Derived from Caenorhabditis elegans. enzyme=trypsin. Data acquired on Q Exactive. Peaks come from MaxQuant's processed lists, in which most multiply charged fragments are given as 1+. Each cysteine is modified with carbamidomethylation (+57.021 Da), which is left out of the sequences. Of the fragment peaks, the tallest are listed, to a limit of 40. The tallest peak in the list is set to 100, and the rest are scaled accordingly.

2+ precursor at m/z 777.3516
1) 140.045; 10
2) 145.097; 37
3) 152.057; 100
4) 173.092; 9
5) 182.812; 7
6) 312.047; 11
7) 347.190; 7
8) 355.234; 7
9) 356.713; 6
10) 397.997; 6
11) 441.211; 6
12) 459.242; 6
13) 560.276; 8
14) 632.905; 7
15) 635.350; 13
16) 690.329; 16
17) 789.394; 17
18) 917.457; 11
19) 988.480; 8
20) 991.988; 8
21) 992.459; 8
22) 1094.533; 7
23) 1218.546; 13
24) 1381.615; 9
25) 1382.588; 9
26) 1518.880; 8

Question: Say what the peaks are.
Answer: {"y3": 347.190, "y6": 690.329, "y7": 789.394, "y8": 917.457, "y9": 988.480, "y11": 1218.546, "y12": 1381.615, "b2": 173.092, "a2": 145.097}

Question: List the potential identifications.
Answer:
1. TAYDDAQVDDIAEK 0.99

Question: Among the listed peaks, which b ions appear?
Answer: b2.

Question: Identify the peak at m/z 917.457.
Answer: m/z 917.457 corresponds to y8, i.e. the last 8 residues (QVDDIAEK), charge 1+.

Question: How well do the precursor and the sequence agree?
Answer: Error in ppm: -0.4 (calculated m/z 777.3519).